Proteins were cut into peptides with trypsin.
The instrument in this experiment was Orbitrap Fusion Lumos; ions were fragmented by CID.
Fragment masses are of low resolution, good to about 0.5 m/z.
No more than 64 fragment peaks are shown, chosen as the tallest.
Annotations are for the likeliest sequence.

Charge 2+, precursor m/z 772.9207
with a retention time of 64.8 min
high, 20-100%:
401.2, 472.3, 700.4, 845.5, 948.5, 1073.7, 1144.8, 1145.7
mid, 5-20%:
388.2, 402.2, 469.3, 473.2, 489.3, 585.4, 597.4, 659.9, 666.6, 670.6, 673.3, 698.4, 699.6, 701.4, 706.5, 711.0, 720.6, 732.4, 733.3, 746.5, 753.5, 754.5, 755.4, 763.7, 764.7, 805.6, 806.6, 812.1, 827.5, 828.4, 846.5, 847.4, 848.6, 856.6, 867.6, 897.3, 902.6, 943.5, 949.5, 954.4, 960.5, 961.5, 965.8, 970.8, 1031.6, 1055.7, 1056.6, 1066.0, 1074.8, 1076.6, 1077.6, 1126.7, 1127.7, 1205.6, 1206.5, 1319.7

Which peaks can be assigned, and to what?
y3 (401.2), y3 iso1 (402.2), b4 (469.3), y4 (472.3), y4 iso1 (473.2), y5 (585.4), b5 (597.4), y11++ (659.9), b6 (698.4), y6 (700.4), y6 iso1 (701.4), b7-H2O (827.5), b7 (845.5), b7 iso1 (846.5), y7 (847.4), y7 iso1 (848.6), b8-NH3 (943.5), y8 (948.5), y8 iso1 (949.5), b8 (960.5), b8 iso1 (961.5), b9-H2O (1055.7), b9-NH3 (1056.6), b9 (1073.7), b9 iso1 (1074.8), y9 (1076.6), y9 iso1 (1077.6), b10-H2O (1126.7), b10 (1144.8), b10 iso1 (1145.7), y10 (1205.6), y10 iso1 (1206.5)

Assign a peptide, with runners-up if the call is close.
LLLEQTFDLAPER (99%)

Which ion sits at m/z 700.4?
What appears at m/z 700.4 is y6, namely the last 6 residues (DLAPER), charge 1+.

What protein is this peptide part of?
dITP/XTP pyrophosphatase (H641_07060, U1GGH2), residues 104 to 116 (other genes whose proteins hold it: 1).